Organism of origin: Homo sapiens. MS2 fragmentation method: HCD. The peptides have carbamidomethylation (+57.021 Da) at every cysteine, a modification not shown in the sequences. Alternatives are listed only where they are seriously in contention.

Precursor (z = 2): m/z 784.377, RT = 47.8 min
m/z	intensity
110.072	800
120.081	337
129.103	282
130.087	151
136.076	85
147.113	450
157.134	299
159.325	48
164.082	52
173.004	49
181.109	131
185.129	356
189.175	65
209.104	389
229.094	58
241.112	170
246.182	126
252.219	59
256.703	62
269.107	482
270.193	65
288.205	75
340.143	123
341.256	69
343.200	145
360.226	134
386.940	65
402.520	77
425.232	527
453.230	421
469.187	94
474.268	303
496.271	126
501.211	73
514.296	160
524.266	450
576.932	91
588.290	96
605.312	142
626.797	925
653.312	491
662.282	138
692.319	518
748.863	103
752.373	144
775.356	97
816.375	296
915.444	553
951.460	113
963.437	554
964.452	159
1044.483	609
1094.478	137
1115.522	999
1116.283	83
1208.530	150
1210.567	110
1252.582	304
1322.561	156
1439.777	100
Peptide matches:
- ALMHAEYFMNNVK (near certain, 99%)
Modifications: none; Chemical formula: C70H106N18O19S2; Explained intensity: 88%; Bonds covered: 12 of 12; From protein: Kelch-like protein 10 (KLHL10, Q6JEL2)
Assigned peaks: y9 (1115.522) | y10^2 (626.797) | imm. H (110.072) | y8 (1044.483) | b8 (963.437) | y7 (915.444) | a4 (425.232) | y11^2 (692.319) | b6 (653.312) | int(MH) (269.107) | y1 (147.113) | b5 (524.266) | b4 (453.230) | int(HA) (209.104) | b2 (185.129) | imm. F (120.081) | y10 (1252.582) | y4 (474.268) | a2 (157.134) | b7 (816.375) | y1-18 (129.103) | int(MH-28) (241.112) | b11 (1322.561) | y1-17 (130.087) | b10 (1208.530) | y3-17 (343.200) | y6 (752.373) | y5 (605.312) | b9 (1094.478) | y3 (360.226) | int(HA-28) (181.109) | a5 (496.271) | y2 (246.182) | int(MHA) (340.143) | y12^2 (748.863) | y5-17 (588.290) | int(MHAE) (469.187) | imm. Y (136.076) | int(HAEY) (501.211) | int(NN) (229.094)